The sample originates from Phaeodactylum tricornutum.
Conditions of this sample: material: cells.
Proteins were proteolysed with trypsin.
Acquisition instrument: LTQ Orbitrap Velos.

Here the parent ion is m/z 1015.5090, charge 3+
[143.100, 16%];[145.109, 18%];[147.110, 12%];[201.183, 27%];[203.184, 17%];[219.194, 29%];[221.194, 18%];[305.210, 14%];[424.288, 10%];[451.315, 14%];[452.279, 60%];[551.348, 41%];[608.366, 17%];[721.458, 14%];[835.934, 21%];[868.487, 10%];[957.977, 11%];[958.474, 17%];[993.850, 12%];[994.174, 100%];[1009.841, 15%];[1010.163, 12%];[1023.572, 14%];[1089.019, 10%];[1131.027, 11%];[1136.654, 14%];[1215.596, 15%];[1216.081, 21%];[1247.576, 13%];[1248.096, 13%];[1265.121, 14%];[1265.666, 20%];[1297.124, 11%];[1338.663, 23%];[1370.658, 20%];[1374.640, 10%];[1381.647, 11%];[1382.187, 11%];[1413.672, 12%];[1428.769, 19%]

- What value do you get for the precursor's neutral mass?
  By the relation M = (m/z − 1.00728) × 3, M is 3043.505 Da.

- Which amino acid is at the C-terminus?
  It is lysine (K).

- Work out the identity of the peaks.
  994.174 is parent-64^3; 452.279 is b1; 551.348 is b2; 835.934 is y11^2; 1428.769 is y9; 608.366 is b3; 958.474 is y13^2+i; 1009.841 is parent-17^3; 451.315 is y1; 305.210 is cleaved tag; 1136.654 is y7; 1023.572 is y6; 721.458 is b4; 1265.121 is y19-64^2; 1247.576 is y18^2; 1297.124 is y19^2; 957.977 is y13^2; 868.487 is b5; 424.288 is a1; 1089.019 is y15^2; 1374.640 is b9

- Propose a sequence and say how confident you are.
  [iTRAQ8plex]-FVGLM[Oxidation]FDEDNQYELSEERAK[iTRAQ8plex], high

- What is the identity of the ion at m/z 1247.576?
  For m/z 1247.576, the assignment is y18^2: the last 18 residues (GLMFDEDNQYELSEERAK), charge 2+.

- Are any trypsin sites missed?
  The sequence shows 1: after R18.

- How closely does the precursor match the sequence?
  The m/z should be 1015.5092 in theory, so the error is -0.2 ppm.